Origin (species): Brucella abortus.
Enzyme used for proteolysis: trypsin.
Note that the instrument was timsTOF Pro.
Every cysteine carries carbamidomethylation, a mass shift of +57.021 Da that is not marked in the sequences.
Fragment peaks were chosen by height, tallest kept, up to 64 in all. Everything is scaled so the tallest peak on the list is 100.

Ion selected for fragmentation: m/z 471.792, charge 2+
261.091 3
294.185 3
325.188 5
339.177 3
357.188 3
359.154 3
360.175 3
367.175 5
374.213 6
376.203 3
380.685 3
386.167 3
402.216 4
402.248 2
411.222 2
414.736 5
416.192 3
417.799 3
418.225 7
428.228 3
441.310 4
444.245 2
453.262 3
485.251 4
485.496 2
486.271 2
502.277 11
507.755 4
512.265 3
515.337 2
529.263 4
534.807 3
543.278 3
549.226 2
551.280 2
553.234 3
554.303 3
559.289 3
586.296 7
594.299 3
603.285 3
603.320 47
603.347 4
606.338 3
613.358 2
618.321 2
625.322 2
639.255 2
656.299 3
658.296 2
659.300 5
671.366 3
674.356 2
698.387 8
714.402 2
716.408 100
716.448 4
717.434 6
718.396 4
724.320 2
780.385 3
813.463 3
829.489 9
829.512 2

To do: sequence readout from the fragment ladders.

The precursor m/z of 471.792 at charge 2+ translates to a neutral mass of 941.569 Da.

y series, read from the C-terminus, beginning at water plus a proton (19.018):
y(n) 374.213: +355.195 = a stretch of undetermined residues
y(n) 502.277: +128.064 = Q
y(n) 603.320: +101.043 = T
y(n) 716.408: +113.088 = L/I
y(n) 829.489: +113.081 = L/I
Difference between MH+ and the last y ion: 113.09 = L/I

Reading, N- to C-terminus: LLLTQ[355.195 Da] (unresolved stretches are given as masses). L is written for L/I.

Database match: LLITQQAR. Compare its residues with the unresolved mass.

QAR weighs 355.197, for the gap of 355.195.
The peptide's calculated mass is 941.566 Da.

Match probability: 99%
Fragment assignments: {"357.188": "y3-17", "374.213": "y3", "441.310": "b4", "485.251": "y4-17", "502.277": "y4", "586.296": "y5-17", "603.320": "y5", "698.387": "y6-18", "716.408": "y6", "829.489": "y7"}